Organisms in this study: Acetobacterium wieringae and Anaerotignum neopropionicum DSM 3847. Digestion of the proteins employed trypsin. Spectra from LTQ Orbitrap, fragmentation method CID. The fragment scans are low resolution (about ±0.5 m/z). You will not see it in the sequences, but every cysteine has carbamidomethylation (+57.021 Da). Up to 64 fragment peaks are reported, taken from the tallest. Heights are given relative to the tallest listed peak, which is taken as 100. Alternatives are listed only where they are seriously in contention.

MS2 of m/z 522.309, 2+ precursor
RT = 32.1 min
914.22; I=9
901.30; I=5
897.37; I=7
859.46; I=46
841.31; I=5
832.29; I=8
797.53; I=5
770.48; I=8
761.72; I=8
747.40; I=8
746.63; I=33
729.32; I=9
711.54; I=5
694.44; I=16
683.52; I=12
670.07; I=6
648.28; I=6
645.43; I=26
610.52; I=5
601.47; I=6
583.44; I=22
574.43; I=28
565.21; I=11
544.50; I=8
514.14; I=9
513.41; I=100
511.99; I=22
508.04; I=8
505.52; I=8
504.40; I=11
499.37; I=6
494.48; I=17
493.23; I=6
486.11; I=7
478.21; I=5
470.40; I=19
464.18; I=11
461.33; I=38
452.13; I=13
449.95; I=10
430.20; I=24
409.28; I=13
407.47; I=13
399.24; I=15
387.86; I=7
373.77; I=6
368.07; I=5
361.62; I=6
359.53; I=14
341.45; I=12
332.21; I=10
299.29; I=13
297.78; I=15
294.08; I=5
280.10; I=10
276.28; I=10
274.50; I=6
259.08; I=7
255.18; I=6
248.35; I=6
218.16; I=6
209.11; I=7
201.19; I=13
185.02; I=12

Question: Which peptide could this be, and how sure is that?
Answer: ALLTALENAK
How sure: near certain

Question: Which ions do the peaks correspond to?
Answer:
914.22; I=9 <unassigned>
901.30; I=5 <unassigned>
897.37; I=7 <b9>
859.46; I=46 <y8>
841.31; I=5 <unassigned>
832.29; I=8 <unassigned>
797.53; I=5 <unassigned>
770.48; I=8 <unassigned>
761.72; I=8 <unassigned>
747.40; I=8 <unassigned>
746.63; I=33 <y7>
729.32; I=9 <unassigned>
711.54; I=5 <unassigned>
694.44; I=16 <b7-H2O>
683.52; I=12 <unassigned>
670.07; I=6 <unassigned>
648.28; I=6 <unassigned>
645.43; I=26 <y6>
610.52; I=5 <unassigned>
601.47; I=6 <unassigned>
583.44; I=22 <b6>
574.43; I=28 <y5>
565.21; I=11 <unassigned>
544.50; I=8 <unassigned>
514.14; I=9 <unassigned>
513.41; I=100 <precursor-H2O^2>
511.99; I=22 <unassigned>
508.04; I=8 <unassigned>
505.52; I=8 <unassigned>
504.40; I=11 <unassigned>
499.37; I=6 <unassigned>
494.48; I=17 <unassigned>
493.23; I=6 <unassigned>
486.11; I=7 <unassigned>
478.21; I=5 <unassigned>
470.40; I=19 <b5>
464.18; I=11 <unassigned>
461.33; I=38 <y4>
452.13; I=13 <unassigned>
449.95; I=10 <unassigned>
430.20; I=24 <unassigned>
409.28; I=13 <unassigned>
407.47; I=13 <unassigned>
399.24; I=15 <b4>
387.86; I=7 <unassigned>
373.77; I=6 <y7^2>
368.07; I=5 <unassigned>
361.62; I=6 <unassigned>
359.53; I=14 <unassigned>
341.45; I=12 <unassigned>
332.21; I=10 <y3>
299.29; I=13 <unassigned>
297.78; I=15 <unassigned>
294.08; I=5 <unassigned>
280.10; I=10 <unassigned>
276.28; I=10 <unassigned>
274.50; I=6 <unassigned>
259.08; I=7 <unassigned>
255.18; I=6 <unassigned>
248.35; I=6 <unassigned>
218.16; I=6 <y2>
209.11; I=7 <unassigned>
201.19; I=13 <y2-NH3>
185.02; I=12 <b2>

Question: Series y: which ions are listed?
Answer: y2, y3, y4, y5, y6, y7 and y8.

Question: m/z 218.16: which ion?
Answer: m/z 218.16: y2, the last 2 residues (AK), charge 1+.